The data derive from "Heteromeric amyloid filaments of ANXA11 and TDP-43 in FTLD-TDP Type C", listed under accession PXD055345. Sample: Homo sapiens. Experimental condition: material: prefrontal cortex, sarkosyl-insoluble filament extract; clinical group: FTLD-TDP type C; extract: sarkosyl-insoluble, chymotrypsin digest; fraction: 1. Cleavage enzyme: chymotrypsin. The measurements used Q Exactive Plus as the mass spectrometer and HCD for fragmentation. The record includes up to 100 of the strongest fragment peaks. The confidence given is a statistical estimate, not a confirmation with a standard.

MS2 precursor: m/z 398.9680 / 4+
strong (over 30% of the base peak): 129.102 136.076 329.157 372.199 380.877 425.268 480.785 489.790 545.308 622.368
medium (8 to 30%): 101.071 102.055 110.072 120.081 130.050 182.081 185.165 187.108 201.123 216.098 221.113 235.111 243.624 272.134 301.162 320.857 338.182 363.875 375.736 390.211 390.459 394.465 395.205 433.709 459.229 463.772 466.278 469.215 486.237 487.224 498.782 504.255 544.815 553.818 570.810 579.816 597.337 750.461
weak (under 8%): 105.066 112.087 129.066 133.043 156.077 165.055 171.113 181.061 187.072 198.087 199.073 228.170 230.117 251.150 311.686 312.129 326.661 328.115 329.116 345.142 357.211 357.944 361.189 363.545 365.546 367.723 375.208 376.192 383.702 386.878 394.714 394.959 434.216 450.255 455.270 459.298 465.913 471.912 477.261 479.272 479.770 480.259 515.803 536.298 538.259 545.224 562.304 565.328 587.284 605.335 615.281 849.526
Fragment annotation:
  182.081 y1 +Y
  338.182 y2 +R
  466.278 y3 +K
  622.368 y5 +GV
  311.686 y5++
  750.461 y6 +K
  375.736 y6++
  849.526 y7 +V
  425.268 y7++
  489.790 y8++ +E
  553.818 y9++ +Q
  597.337 y10++ +S
  272.134 b2 +RD
  329.157 b3 +G
  487.224 b5 +AS
  615.281 b6 +Q
  605.335 y5-NH3
  480.785 y8-H2O++
  544.815 y9-H2O++
  545.308 y9-NH3++
  312.129 b3-NH3
  156.077 b3-H2O++
  469.215 b5-H2O
  235.111 b5-H2O++
  301.162 a3
  459.229 a5
  394.465 prec-H2O++++
  394.714 prec-NH3++++
  129.066 GA internal
  198.087 SQ-H2O internal
  216.098 SQ internal
  228.170 VK internal
  345.142 SQE internal
  357.211 EVK internal
  101.071 immonium Q
  102.055 immonium E
  112.087 immonium R-NH3
  136.076 immonium Y
Call: RDGASQEVKGVKRY (prob. 0.99)
Molecular formula: C67H113N23O22
Calculated monoisotopic mass: 1591.8431 Da
Cleavages seen: 11 of 13
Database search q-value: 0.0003
Taxon: Homo sapiens
Precursor neutral mass: 1591.843 Da
Stretches of unproven order: R1-D2, G10-V11